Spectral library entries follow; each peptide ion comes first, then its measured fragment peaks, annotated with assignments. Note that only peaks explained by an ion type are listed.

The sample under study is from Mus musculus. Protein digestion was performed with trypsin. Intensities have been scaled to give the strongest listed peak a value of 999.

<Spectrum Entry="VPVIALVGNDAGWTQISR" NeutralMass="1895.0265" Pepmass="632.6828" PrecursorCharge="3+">
<mz_array>159.092 169.134 172.072 175.119 185.128 197.128 216.112 230.112 244.106 262.151 284.196 287.099 296.196 310.212 375.236 381.247 386.167 409.279 480.317 494.334 503.294 565.405 593.401 604.340 692.471 749.493 790.417 829.427 847.441 918.481 978.555</mz_array>
<intensity_array>886 134 110 194 65 292 71 111 98 230 65 153 133 211 218 228 82 91 245 279 335 90 592 999 251 73 288 83 959 159 121</intensity_array>
<assignment>"immonium W" "a2" "internal-GN" "y1" "internal-IA" "b2" "internal-GW-CO" "internal-TQ" "internal-GW" "y2" "internal-VIA" "internal-GND" "b3" "internal-PVI" "y3" "internal-PVIA" "internal-VGND" "b4" "b5" "internal-PVIAL" "y4" "a6" "b6" "y5" "b7" "b8" "y6" "y7-H2O" "y7" "y8" "b10"</assignment>
</Spectrum>
Certainty: 0.99

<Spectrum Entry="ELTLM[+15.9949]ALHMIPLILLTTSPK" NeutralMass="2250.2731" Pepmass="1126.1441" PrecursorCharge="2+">
<mz_array>129.102 147.113 211.144 226.155 244.165 324.227 326.171 331.197 344.182 382.191 432.244 439.255 533.293 586.289 611.340 646.378 657.327 675.339 690.373 759.465 861.484 925.482 992.525 1056.518 1082.682 1094.147 1094.646 1105.608 1117.145 1117.641 1169.605 1195.767 1326.805 1463.866 1576.952</mz_array>
<intensity_array>136 118 118 112 653 127 160 269 157 112 147 113 232 120 101 149 148 155 110 143 124 197 153 194 685 532 999 227 151 328 407 308 380 460 123</intensity_array>
<assignment>"y1-H2O" "y1" "internal-IP" "y2-H2O" "y2" "internal-IPL" "b3-H2O" "y3" "b3" "internal-LHM" "y4" "b4-H2O" "y5" "b5-H2O" "b6-CH4SO" "y6" "b6-H2O" "b6" "b12^2" "y7" "b8-CH4SO" "b8" "b9-CH4SO" "b9" "y10" "prec-CH4SO^2" "prec-CH4SO^2 isotope" "b10-CH4SO" "prec-H2O^2" "prec-NH3^2" "b10" "y11" "y12" "y13" "y14"</assignment>
</Spectrum>
Certainty: 0.99

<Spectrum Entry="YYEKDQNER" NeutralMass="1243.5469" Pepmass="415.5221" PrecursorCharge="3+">
<mz_array>101.071 136.076 158.092 175.119 240.134 258.145 265.118 293.112 299.139 395.196 418.204 450.711 459.720 541.251 546.264 567.245 661.289 789.383</mz_array>
<intensity_array>38 999 72 145 97 48 60 34 90 103 33 90 45 52 80 80 181 91</intensity_array>
<assignment>"immonium Q" "immonium Y" "y1-NH3" "y1" "internal-EK-H2O" "internal-EK" "y4-NH3^2" "internal-YE" "a2" "y6^2" "y3" "y7-H2O^2" "y7^2" "y8^2" "y4" "b4-NH3" "y5" "y6"</assignment>
</Spectrum>
Certainty: 0.99

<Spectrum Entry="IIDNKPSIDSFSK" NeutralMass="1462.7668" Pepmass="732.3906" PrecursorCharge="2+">
<mz_array>120.081 129.102 130.086 147.112 199.180 227.175 234.145 243.146 342.200 413.205 468.244 561.793 567.314 583.272 619.309 675.851 723.877 783.381 862.432 880.440 1008.534 1122.569 1220.580 1237.604</mz_array>
<intensity_array>102 491 72 154 536 183 176 85 73 57 166 54 57 80 134 126 91 53 89 999 86 68 59 217</intensity_array>
<assignment>"immonium F" "y1-H2O" "y1-NH3" "y1" "a2" "b2" "y2" "internal-NK" "b3" "internal-PSID" "y4" "y10^2" "b5-NH3" "y5" "y11^2" "y12^2" "prec-NH3^2" "y7" "y8-H2O" "y8" "y9" "y10" "y11-NH3" "y11"</assignment>
</Spectrum>
Certainty: 0.99